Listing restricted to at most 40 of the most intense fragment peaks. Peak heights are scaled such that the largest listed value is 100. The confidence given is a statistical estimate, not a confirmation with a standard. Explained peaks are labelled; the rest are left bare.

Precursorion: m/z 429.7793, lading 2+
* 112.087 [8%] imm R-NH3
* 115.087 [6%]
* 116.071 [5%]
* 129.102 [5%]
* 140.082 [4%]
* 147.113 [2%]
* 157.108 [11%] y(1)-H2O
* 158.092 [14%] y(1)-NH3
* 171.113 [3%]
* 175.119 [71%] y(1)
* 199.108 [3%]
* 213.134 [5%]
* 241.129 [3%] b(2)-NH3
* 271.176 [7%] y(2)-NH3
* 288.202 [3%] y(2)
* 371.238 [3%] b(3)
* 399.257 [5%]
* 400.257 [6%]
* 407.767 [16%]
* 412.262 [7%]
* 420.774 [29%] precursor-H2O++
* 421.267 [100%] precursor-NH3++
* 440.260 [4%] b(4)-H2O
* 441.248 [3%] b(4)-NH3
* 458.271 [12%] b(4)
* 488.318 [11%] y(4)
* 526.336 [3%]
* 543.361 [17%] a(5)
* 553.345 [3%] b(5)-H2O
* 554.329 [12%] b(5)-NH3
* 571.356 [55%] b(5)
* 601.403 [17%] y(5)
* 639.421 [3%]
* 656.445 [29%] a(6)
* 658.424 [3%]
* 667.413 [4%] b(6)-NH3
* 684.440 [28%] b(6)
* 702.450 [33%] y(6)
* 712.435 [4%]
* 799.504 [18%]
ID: RTLSLIR
Confidence: almost certain
Alternatives: n/a
Theoretical neutral mass: 857.5447 Da
Bond coverage: 6 of 6
Observed mass: 857.544 Da
Order not fixed by the main ion series: none

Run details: The sample: run type: standard. Fragmentation was carried out by HCD. The peptides are synthetic standards.